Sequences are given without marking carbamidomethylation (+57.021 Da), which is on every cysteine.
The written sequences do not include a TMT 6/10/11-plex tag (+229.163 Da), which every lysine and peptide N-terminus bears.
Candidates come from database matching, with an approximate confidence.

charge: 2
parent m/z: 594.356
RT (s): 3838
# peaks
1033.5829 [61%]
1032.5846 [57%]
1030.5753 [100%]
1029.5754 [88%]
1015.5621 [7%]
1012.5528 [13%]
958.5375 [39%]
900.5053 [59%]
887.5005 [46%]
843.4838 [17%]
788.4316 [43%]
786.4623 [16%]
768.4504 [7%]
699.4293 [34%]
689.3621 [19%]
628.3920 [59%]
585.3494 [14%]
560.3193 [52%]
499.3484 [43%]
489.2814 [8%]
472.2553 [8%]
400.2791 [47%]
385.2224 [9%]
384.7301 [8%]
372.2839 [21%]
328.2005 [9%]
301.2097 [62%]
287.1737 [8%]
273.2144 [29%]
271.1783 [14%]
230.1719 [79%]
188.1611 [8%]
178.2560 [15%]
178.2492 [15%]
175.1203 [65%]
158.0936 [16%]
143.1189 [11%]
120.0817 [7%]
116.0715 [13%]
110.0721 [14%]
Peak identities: 175.1203 y1; 489.2814 y5; 560.3193 y6; 689.3621 y7; 788.4316 y8; 887.5005 y9; 301.2097 b1; 400.2791 b2; 499.3484 b3; 628.3920 b4; 699.4293 b5; 786.4623 b6; 843.4838 b7; 900.5053 b8; 158.0936 y1-NH3; 271.1783 y2-NH3; 328.2005 y3-NH3; 385.2224 y4-NH3; 472.2553 y5-NH3; 768.4504 b6-H2O; 273.2144 a1; 372.2839 a2; 585.3494 parent-H2O++; 230.1719 intact tag
Call: AVVEASGGIR
Certainty: 99%
Mods: only the fixed ones; Formula: C48[13C]4H91N14[15N]O16; Calculated monoisotopic mass: 1186.6873 Da; Protein: Probable nicotinate-nucleotide pyrophosphorylase [carboxylating] (Dhaf_0158, B8FZE3); Position in protein: 233-242; Order not shown by the fragments: none

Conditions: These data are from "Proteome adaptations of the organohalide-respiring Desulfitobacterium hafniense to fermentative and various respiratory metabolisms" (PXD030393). Sample source (organism): Desulfitobacterium hafniense DCB-2. Experimental condition: strain: DCB-2; material: cells; extract: OFF-Gel peptide fraction; fraction: 04. Proteins were proteolysed with trypsin. The measurements used Orbitrap Fusion Lumos as the mass spectrometer and HCD for fragmentation.